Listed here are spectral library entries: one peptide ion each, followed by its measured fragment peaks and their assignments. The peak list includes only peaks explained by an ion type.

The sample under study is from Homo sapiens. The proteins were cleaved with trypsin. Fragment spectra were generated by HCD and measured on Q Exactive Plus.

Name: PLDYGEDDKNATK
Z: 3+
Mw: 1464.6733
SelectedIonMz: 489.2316
mz: [129.102, 130.086, 136.076, 147.113, 159.077, 183.149, 187.072, 211.144, 221.093, 229.119, 248.161, 251.102, 279.099, 281.172, 319.197, 326.172, 336.121, 338.684, 396.198, 433.240, 451.714, 561.338, 561.762, 570.760, 619.269, 628.274, 676.356, 684.818, 790.329, 791.388, 920.432, 959.437, 977.450, 1140.515]
RelativeIntensity: [65.1, 37.3, 47.1, 57.0, 5.3, 100.0, 9.4, 24.2, 5.4, 12.8, 15.5, 52.7, 14.9, 11.1, 6.6, 31.3, 6.0, 37.6, 11.1, 22.3, 5.5, 10.1, 6.9, 53.6, 6.9, 74.4, 14.0, 44.2, 6.1, 28.6, 9.3, 6.5, 45.4, 13.0]
ion: ["y1-H2O", "y1-NH3", "immonium Y", "y1", "internal-GE-CO", "a2", "internal-GE", "b2", "internal-YG", "internal-LD", "y2", "internal-DY-CO", "internal-DY", "y5++", "y3", "b3", "internal-DYG", "y6++", "y7++", "y4", "y8-H2O++", "y5", "y10-H2O++", "y10++", "y11-H2O++", "y11++", "y6", "y12++", "b7", "y7", "y8", "y9-H2O", "y9", "y10"]
Posterior probability: 99%